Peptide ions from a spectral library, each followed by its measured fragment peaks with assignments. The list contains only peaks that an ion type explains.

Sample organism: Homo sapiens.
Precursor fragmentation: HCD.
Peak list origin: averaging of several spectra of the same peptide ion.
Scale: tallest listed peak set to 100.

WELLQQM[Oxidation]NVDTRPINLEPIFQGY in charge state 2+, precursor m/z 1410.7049
- 120.081 ... 42% <Imm-F>
- 136.075 ... 10% <Imm-Y>
- 159.092 ... 23% <Imm-W>
- 182.080 ... 16% <y1>
- 183.149 ... 45% <internal-PI-CO>
- 186.089 ... 4% <internal-QG>
- 199.180 ... 5% <internal-LL-CO>
- 200.139 ... 5% <internal-IN-CO>
- 211.144 ... 51% <internal-PI>
- 227.176 ... 5% <internal-LL>
- 228.133 ... 6% <internal-IN>
- 233.164 ... 4% <internal-IF-CO>
- 242.148 ... 13% <internal-LQ>
- 243.133 ... 5% <internal-EL>
- 257.124 ... 5% <internal-QQ>
- 261.161 ... 6% <internal-IF>
- 276.134 ... 69% <internal-FQ>
- 288.134 ... 18% <a2>
- 316.129 ... 100% <b2>
- 325.188 ... 10% <internal-PIN>
- 333.156 ... 13% <internal-FQG>
- 338.207 ... 5% <internal-ELL-H2O>
- 340.185 ... 5% <internal-LEP>
- 349.152 ... 20% <y3-H2O>
- 350.135 ... 8% <y3-NH3>
- 355.234 ... 6% <internal-LLQ>
- 356.218 ... 5% <internal-ELL>
- 357.175 ... 8% <internal-NLE>
- 358.212 ... 26% <internal-PIF>
- 367.160 ... 20% <y3>
- 429.214 ... 55% <b3>
- 486.272 ... 32% <internal-PIFQ>
- 496.223 ... 4% <y4-H2O>
- 497.206 ... 20% <y4-NH3>
- 514.232 ... 17% <y4>
- 514.302 ... 5% <a4>
- 542.298 ... 13% <b4>
- 670.356 ... 4% <b5>
- 724.366 ... 59% <y6>
- 1446.763 ... 11% <y12>
- 1466.753 ... 8% <b12-CH4SO>
- 1530.735 ... 9% <b12>
- 1547.832 ... 37% <y13>
- 1662.847 ... 26% <y14>
- 1740.869 ... 9% <b14>
- 1761.926 ... 7% <y15>
- 1875.971 ... 20% <y16>
- 1958.996 ... 12% <y17-CH4SO>
- 2069.050 ... 8% <a17>
- 2097.080 ... 20% <b17>
Confidence: very strong

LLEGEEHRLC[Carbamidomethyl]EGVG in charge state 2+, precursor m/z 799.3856
- 110.071 ... 29% <Imm-H>
- 112.087 ... 12% <Imm-R-NH3>
- 133.043 ... 100% <Imm-C(cam)>
- 157.097 ... 16% <y2-H2O>
- 175.108 ... 22% <y2>
- 199.180 ... 85% <a2>
- 227.175 ... 55% <b2>
- 316.115 ... 10% <internal-EGE>
- 347.102 ... 14% <internal-C[Carbamidomethyl]EG>
- 429.198 ... 9% <internal-LEGE>
- 539.286 ... 10% <b9 2+>
- 677.296 ... 11% <y12-H2O 2+>
- 683.824 ... 16% <b11 2+>
- 684.329 ... 21% <b11 2+ isotope>
- 686.303 ... 20% <y12 2+>
- 712.338 ... 45% <b12 2+>
- 742.843 ... 13% <y13 2+>
- 761.874 ... 10% <b13 2+>
- 790.388 ... 28% <y7>
- 927.449 ... 28% <y8>
- 964.488 ... 17% <b8>
- 1056.483 ... 16% <y9>
- 1185.537 ... 12% <y10>
- 1242.558 ... 47% <y11>
- 1353.589 ... 11% <y12-H2O>
- 1371.597 ... 45% <y12>
- 1423.668 ... 11% <b12>
Confidence: very strong

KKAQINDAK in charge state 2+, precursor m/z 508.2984
- 101.071 ... 7% <Imm-Q>
- 129.102 ... 18% <y1-H2O>
- 130.086 ... 7% <y1-NH3>
- 147.113 ... 13% <y1>
- 218.150 ... 22% <y2>
- 315.166 ... 6% <y3-H2O>
- 333.177 ... 9% <y3>
- 335.679 ... 17% <y6-H2O 2+>
- 344.685 ... 6% <y6 2+>
- 414.197 ... 4% <internal-INDA>
- 430.193 ... 7% <y4-NH3>
- 447.220 ... 49% <y4>
- 560.304 ... 75% <y5>
- 670.352 ... 16% <y6-H2O>
- 671.336 ... 74% <y6-NH3>
- 688.362 ... 100% <y6>
- 759.403 ... 12% <y7>
Confidence: very strong

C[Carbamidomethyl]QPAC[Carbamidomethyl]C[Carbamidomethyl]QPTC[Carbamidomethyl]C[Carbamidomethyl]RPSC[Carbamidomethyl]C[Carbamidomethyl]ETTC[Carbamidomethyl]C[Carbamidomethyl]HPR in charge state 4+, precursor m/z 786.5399
- 101.070 ... 1% <Imm-Q>
- 110.071 ... 2% <Imm-H>
- 133.042 ... 25% <a1>
- 141.102 ... 6% <internal-PA-CO>
- 169.096 ... 6% <internal-PA>
- 175.118 ... 4% <y1>
- 232.074 ... 1% <internal-AC[Carbamidomethyl]>
- 255.145 ... 2% <y2-NH3>
- 271.085 ... 3% <b2-H2O>
- 272.069 ... 8% <b2-NH3>
- 272.171 ... 15% <y2>
- 289.095 ... 32% <b2>
- 321.067 ... 8% <internal-C[Carbamidomethyl]C[Carbamidomethyl]>
- 329.127 ... 13% <internal-PAC[Carbamidomethyl]>
- 386.148 ... 2% <b3>
- 409.229 ... 4% <y3>
- 440.158 ... 2% <b4-NH3>
- 449.126 ... 7% <internal-C[Carbamidomethyl]C[Carbamidomethyl]Q>
- 457.185 ... 6% <b4>
- 489.157 ... 6% <internal-PAC[Carbamidomethyl]C[Carbamidomethyl]>
- 569.260 ... 5% <y4>
- 589.221 ... 2% <a5>
- 617.216 ... 15% <b5>
- 675.266 ... 2% <internal-PTC[Carbamidomethyl]C[Carbamidomethyl]R>
- 729.290 ... 12% <y5>
- 746.950 ... 4% <y17 3+>
- 747.285 ... 7% <y17 3+ isotope>
- 830.338 ... 13% <y6>
- 860.842 ... 3% <y13 2+>
- 896.331 ... 2% <y20 3+>
- 905.305 ... 2% <b7>
- 931.384 ... 15% <y7>
- 940.855 ... 6% <y14 2+>
- 952.352 ... 12% <y22 3+>
- 1012.361 ... 2% <y15-NH3 2+>
- 1020.871 ... 14% <y15 2+>
- 1060.425 ... 4% <y8>
- 1071.394 ... 13% <y16 2+>
- 1103.406 ... 2% <b9>
- 1110.916 ... 9% <y17-H2O 2+>
- 1111.411 ... 19% <y17-NH3 2+>
- 1119.920 ... 100% <y17 2+>
- 1175.442 ... 11% <y18-NH3 2+>
- 1183.949 ... 12% <y18 2+>
- 1220.456 ... 4% <y9>
- 1255.458 ... 4% <y19-NH3 2+>
- 1263.965 ... 14% <y19 2+>
- 1335.474 ... 3% <y20-NH3 2+>
- 1343.980 ... 10% <y20 2+>
- 1370.987 ... 2% <y21-NH3 2+>
- 1379.497 ... 7% <y21 2+>
- 1564.571 ... 6% <y12>
Confidence: very strong

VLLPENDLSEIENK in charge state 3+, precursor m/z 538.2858
- 129.102 ... 38% <y1-H2O>
- 130.086 ... 9% <y1-NH3>
- 147.112 ... 25% <y1>
- 185.165 ... 51% <a2>
- 189.087 ... 6% <internal-SE-CO>
- 199.107 ... 12% <internal-PE-CO>
- 201.123 ... 6% <internal-LS>
- 213.160 ... 56% <b2>
- 217.082 ... 17% <internal-SE>
- 227.102 ... 23% <internal-PE>
- 229.118 ... 5% <internal-DL>
- 230.076 ... 11% <internal-ND>
- 244.128 ... 7% <y2-NH3>
- 261.155 ... 44% <y2>
- 326.243 ... 5% <b3>
- 341.146 ... 10% <internal-PEN>
- 372.188 ... 23% <y3-H2O>
- 390.198 ... 15% <y3>
- 456.172 ... 100% <internal-PEND>
- 503.281 ... 25% <y4>
- 569.255 ... 23% <internal-PENDL>
- 632.325 ... 14% <y5>
- 719.356 ... 48% <y6>
Confidence: very strong